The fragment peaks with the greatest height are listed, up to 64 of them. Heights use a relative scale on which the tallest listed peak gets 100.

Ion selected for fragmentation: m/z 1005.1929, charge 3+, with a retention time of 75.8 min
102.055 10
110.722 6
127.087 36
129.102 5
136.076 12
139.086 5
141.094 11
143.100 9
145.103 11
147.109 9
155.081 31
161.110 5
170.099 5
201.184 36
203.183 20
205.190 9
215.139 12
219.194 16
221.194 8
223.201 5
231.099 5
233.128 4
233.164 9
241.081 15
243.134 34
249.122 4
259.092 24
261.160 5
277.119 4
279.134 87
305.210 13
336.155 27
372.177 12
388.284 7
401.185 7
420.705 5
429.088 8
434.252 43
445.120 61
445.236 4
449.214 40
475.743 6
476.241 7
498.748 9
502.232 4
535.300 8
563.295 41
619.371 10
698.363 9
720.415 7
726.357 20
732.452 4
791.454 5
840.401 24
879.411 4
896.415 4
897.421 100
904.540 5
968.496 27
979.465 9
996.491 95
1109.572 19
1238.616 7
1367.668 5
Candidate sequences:
- [iTRAQ8plex]-EEYNGVIEEFLATGEK[iTRAQ8plex]LFGPY	99%
Modified residues: an iTRAQ 8-plex tag on the N-terminus and an iTRAQ 8-plex tag on K16 | Elemental formula: C126[13C]14H209N29[15N]2O42 | Theoretical neutral mass: 3012.5582 Da | Bonds covered: 11 of 20 | Protein match: Aminopeptidase B (Rnpep, O09175) | Location: 261-281 | Measured neutral mass: 3012.557 Da | Order not fixed by the main ion series: F10-F18, P20-Y21
Assignments:
m/z 279.134: y2
m/z 336.155: y3
m/z 434.252: b1
m/z 563.295: b2
m/z 726.357: b3
m/z 840.401: b4
m/z 897.421: b5
m/z 996.491: b6
m/z 1109.572: b7
m/z 1238.616: b8
m/z 1367.668: b9
m/z 879.411: b5-H2O
m/z 979.465: b6-NH3
m/z 535.300: a2
m/z 698.363: a3
m/z 968.496: a6
m/z 127.087: internal-GP-CO
m/z 155.081: internal-GP
m/z 215.139: internal-IE-CO
m/z 231.099: internal-EE-CO
m/z 233.164: internal-FL-CO
m/z 241.081: internal-EE-H2O
m/z 243.134: internal-IE
m/z 249.122: internal-EF-CO
m/z 259.092: internal-EE
m/z 261.160: internal-FL
m/z 277.119: internal-EF
m/z 372.177: internal-IEE
m/z 619.371: internal-GEK[iTRAQ8plex]
m/z 720.415: internal-TGEK[iTRAQ8plex]
m/z 732.452: internal-GEK[iTRAQ8plex]L
m/z 102.055: E immonium
m/z 136.076: Y immonium
m/z 305.210: intact tag

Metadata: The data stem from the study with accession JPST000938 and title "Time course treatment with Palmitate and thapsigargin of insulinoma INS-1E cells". Sample: Rattus rattus. Sample conditions: material: INS-1E insulinoma cells; strain: INS-1E. Cleaved with trypsin. Mass spectrometer LTQ Orbitrap Velos, fragmentation HCD.